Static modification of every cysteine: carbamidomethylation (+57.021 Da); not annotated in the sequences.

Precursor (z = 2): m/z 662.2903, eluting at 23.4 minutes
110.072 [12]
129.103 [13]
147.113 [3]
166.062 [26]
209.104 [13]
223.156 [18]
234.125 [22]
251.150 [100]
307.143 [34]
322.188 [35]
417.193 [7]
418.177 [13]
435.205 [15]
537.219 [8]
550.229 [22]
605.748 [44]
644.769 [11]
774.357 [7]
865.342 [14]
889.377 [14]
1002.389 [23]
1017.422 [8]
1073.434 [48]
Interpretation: LHAHDEAN(+0.98)QCK
Confidence: very high
Modified residues: deamidation on N8
Calculated monoisotopic mass: 1322.5673 Da
Mass error: -1.0 ppm
Bonds covered: 8 of 10
Source protein: Small ribosomal subunit protein uS17 (rpsQ, Q88QM6)
Location: 47-57
Observed mass: 1322.566 Da
Labelled peaks:
110.072 [12] = immonium H
129.103 [13] = y1-H2O
147.113 [3] = y1
166.062 [26] = ?
209.104 [13] = internal HA
223.156 [18] = a2
234.125 [22] = ?
251.150 [100] = b2
307.143 [34] = y2
322.188 [35] = b3
417.193 [7] = y3-H2O
418.177 [13] = y3-NH3
435.205 [15] = y3
537.219 [8] = y9 2+
550.229 [22] = y4
605.748 [44] = y10 2+
644.769 [11] = ?
774.357 [7] = b7
865.342 [14] = y7
889.377 [14] = b8
1002.389 [23] = y8
1017.422 [8] = ?
1073.434 [48] = y9

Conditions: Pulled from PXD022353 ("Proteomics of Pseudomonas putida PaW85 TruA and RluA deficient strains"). The sample was obtained from Pseudomonas putida KT2440. Sample details: strain: PaW85 (KT2440 isogenic); material: whole cells; genotype: rluA deletion; medium: M9 glucose + casamino acids; time: mid-log phase. Digest: trypsin. Measurements were performed with LTQ Orbitrap XL as the instrument.